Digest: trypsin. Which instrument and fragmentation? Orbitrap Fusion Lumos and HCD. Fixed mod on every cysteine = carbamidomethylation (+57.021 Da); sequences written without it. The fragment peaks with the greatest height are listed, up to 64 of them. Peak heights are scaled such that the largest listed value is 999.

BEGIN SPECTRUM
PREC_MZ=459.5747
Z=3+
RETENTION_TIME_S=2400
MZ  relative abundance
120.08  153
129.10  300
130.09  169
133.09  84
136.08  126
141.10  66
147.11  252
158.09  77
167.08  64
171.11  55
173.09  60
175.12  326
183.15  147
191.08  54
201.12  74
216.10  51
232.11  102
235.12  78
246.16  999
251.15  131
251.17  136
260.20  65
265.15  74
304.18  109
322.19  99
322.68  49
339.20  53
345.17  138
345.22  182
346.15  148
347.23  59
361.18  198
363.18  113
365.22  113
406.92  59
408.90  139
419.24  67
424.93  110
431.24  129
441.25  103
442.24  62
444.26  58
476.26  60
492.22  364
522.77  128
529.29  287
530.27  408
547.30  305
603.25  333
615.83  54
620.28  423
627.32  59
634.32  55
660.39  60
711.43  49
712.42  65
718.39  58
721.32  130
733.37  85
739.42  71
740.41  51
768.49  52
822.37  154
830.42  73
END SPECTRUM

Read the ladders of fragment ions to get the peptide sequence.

Precursor at m/z 459.5747 and 3+, hence neutral mass 1375.702 Da.

In the y series, reading runs from the C-terminus and begins at water plus a proton (19.018):
y1 175.12: +156.10 = R
y2 246.16: +71.04 = A
y3 361.18: +115.02 = D
y4 492.22: +131.04 = M
y5 620.28: +128.06 = Q
y6 733.37: +113.09 = L/I
y7 830.42: +97.05 = P
End of the y ladder to MH+: 546.29 = a gap that this step does not resolve

b ladder, read from the N-terminal end, beginning with a proton (1.007):
b ion 363.18: +362.17 = a gap that this step does not resolve
b ion 476.26: +113.08 = L/I
b ion 547.30: +71.04 = A

What the steps support is <gap 362.17>LAPLQMDAR; they leave the rest open. L is written for L/I.

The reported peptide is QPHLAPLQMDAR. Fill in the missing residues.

QPH accounts for the 362.17 gap (calc. 362.170).
Whole peptide: calculated 1375.703 Da, measured 1375.702.

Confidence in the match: high, 99%
Peak labels: 158.09 y1-NH3; 175.12 y1; 235.12 int PH; 246.16 y2; 251.15 int HL; 265.15 b5-H2O++; 322.19 int HLA; 322.68 b6++; 339.20 int PLQ; 345.17 b3-H2O; 346.15 b3-NH3; 361.18 y3; 363.18 b3; 419.24 int PHLA; 476.26 b4; 492.22 y4; 529.29 b5-H2O; 530.27 b5-NH3; 547.30 b5; 603.25 y5-NH3; 615.83 y11-H2O++; 620.28 y5; 627.32 b6-NH3; 733.37 y6; 739.42 b7-H2O; 740.41 b7-NH3; 830.42 y7